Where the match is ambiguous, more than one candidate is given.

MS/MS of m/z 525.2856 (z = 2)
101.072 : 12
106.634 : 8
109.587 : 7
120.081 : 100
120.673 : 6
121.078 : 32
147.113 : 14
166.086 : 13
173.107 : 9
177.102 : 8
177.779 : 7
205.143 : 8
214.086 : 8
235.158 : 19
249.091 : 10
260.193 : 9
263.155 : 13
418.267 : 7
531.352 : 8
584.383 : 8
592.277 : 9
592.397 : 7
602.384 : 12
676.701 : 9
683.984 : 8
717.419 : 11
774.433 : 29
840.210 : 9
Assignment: GAFGDAIASIK
Confidence in the match: confident
Precursor error: +1.3 ppm
Intensity explained: 53%
Bond coverage: 7 of 10
Observed mass: 1048.557 Da
Order not shown by the fragments: G1-F3, A8-S9
Marked peaks:
101.072 : 12 (a2)
106.634 : 8 (n/a)
109.587 : 7 (n/a)
120.081 : 100 (imm F)
120.673 : 6 (n/a)
121.078 : 32 (n/a)
147.113 : 14 (y1)
166.086 : 13 (n/a)
173.107 : 9 (n/a)
177.102 : 8 (n/a)
177.779 : 7 (n/a)
205.143 : 8 (n/a)
214.086 : 8 (n/a)
235.158 : 19 (n/a)
249.091 : 10 (n/a)
260.193 : 9 (y2)
263.155 : 13 (n/a)
418.267 : 7 (y4)
531.352 : 8 (y5)
584.383 : 8 (y6-H2O)
592.277 : 9 (n/a)
592.397 : 7 (n/a)
602.384 : 12 (y6)
676.701 : 9 (n/a)
683.984 : 8 (n/a)
717.419 : 11 (y7)
774.433 : 29 (y8)
840.210 : 9 (n/a)

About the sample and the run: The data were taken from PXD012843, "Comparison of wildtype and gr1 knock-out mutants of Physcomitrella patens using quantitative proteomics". In terms of species, the sample is from Physcomitrium patens. The study asks how loss of the plastid/mitochondrial glutathione reductase GR1 affects the moss proteome and redox balance. Wild-type background (redox sensor line) and gr1 knockout protonema were metabolically labelled with 15N and mixed, under low light or after 1 h of high light, with one label swap per light condition. Conditions of this sample: material: protonema; treatment: high light; time: 1 h; mixed genotypes: wild type background (plastid roGFP2 sensor line) and gr1 knockout. Protease: trypsin. Acquisition details: instrument Q Exactive, fragmentation HCD.